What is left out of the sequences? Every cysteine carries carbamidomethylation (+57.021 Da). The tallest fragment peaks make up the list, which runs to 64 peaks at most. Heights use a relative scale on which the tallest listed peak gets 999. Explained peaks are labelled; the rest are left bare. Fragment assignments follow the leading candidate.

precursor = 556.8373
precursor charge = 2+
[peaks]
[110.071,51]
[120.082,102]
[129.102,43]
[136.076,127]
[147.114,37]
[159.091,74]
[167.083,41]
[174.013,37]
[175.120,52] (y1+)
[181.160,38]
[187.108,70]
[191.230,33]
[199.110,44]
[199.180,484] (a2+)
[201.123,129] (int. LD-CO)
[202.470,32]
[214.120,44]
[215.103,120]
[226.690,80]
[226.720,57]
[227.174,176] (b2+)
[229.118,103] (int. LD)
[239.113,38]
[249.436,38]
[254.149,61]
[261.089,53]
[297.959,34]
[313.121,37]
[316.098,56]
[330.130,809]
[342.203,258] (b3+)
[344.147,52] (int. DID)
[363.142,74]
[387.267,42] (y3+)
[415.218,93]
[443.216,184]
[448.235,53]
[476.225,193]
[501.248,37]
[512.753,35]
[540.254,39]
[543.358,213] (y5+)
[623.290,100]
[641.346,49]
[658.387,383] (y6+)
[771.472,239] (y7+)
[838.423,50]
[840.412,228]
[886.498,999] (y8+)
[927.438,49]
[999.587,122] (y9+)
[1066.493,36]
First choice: LLDIDGVLVR
How sure: secure
Close rivals: none
PTMs: none
Matched intensity: 49%
Backbone bonds with an ion: 7 of 9
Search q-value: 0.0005
Protein match: Haloacid dehalogenase-like hydrolase domain-containing 5 (HDHD5, Q9BXW7)
Location: 50-59
Species: Homo sapiens
Peptide ends: one end was not made by the enzyme
Stretches of unproven order: G6-V7, L8-V9

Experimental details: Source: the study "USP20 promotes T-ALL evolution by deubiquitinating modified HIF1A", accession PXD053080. Species sampled: Homo sapiens. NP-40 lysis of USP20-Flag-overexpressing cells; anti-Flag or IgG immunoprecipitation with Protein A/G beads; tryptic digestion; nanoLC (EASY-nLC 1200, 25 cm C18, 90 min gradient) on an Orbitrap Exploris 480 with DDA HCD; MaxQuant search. Recorded for this sample: material: cell lysate immunoprecipitate; genotype: USP20-Flag overexpression; treatment: anti-Flag (USP20-Flag) pull-down. The protease used was trypsin. Acquisition was done on Orbitrap Exploris 480. These are deconvoluted peaks, so an ion of higher charge, the precursor included, can appear at its 1+ m/z.